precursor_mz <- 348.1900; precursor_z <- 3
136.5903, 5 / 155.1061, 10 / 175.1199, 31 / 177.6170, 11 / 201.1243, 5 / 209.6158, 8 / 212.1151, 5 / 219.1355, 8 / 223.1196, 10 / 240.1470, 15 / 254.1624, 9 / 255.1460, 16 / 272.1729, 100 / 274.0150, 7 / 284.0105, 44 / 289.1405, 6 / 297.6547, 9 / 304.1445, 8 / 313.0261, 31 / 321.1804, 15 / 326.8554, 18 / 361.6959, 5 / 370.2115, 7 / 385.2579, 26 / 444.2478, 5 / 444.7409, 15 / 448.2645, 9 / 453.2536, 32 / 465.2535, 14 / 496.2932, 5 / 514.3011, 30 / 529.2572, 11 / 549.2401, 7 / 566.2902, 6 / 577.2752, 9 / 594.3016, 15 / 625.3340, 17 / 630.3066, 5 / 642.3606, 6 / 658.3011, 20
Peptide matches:
1) M(ox)RPQELPR - 99%
Chemical formula: C43H75N15O13S | Monoisotopic mass: 1041.5389 Da | Precursor mass error: +8.8 ppm | Explained intensity: 58% | Source protein: Plasma alpha-L-fucosidase (FUCA2, Q9BTY2) | Position in protein: 1-8 | Protein's organism: Homo sapiens | Precursor neutral mass: 1041.548 Da
Fragment ions: 136.5903: y_2 2+, 175.1199: y_1, 240.1470: b_2-CH4SO, 254.1624: y_2-H2O, 255.1460: y_2-NH3, 272.1729: y_2, 304.1445: b_2, 326.8554: precursor-CH4SO 3+, 361.6959: y_6-NH3 2+, 370.2115: y_6 2+, 385.2579: y_3, 448.2645: y_7 2+, 496.2932: y_4-H2O, 514.3011: y_4, 529.2572: b_4, 594.3016: b_5-CH4SO, 625.3340: y_5-NH3, 630.3066: a_5, 642.3606: y_5, 658.3011: b_5

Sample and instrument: Sample from Homo sapiens. The enzyme used for digestion was trypsin. Fragmentation: HCD.